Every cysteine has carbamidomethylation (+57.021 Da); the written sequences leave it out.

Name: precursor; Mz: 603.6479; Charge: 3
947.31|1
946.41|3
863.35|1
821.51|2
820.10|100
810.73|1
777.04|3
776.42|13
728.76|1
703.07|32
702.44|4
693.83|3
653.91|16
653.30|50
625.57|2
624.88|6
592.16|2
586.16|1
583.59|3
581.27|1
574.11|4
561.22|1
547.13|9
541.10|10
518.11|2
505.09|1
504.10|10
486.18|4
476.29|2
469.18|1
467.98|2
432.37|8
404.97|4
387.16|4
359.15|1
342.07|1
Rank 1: AVSFVGSNIAGMHIYSR (confidence 99%)
Intensity explained: 80%; Backbone bonds with an ion: 6 of 16; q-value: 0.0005; Observed mass: 1807.922 Da; Order not fixed by the main ion series: A1-V2, S7-A10, G11-R17
Ions assigned: [(432.37, "y(7)^2"), (624.88, "y(11)^2"), (653.30, "y(12)^2"), (703.07, "y(13)^2"), (776.42, "y(14)^2"), (820.10, "y(15)^2"), (547.13, "y(15)^3"), (404.97, "b(4)"), (504.10, "b(5)"), (946.41, "b(10)"), (693.83, "y(13)-H2O^2"), (387.16, "b(4)-H2O"), (486.18, "b(5)-H2O"), (505.09, "b(5) isotope"), (947.31, "b(10) isotope")]

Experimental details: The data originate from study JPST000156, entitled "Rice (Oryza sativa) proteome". Source organism: Oryza sativa. Sample details: material: undifferentiated cultured cells; extract: tryptic digest; fraction: IEF fraction 5. The sample was digested using trypsin. Spectrometer: LTQ Orbitrap. Fragment tolerance: 0.5 m/z.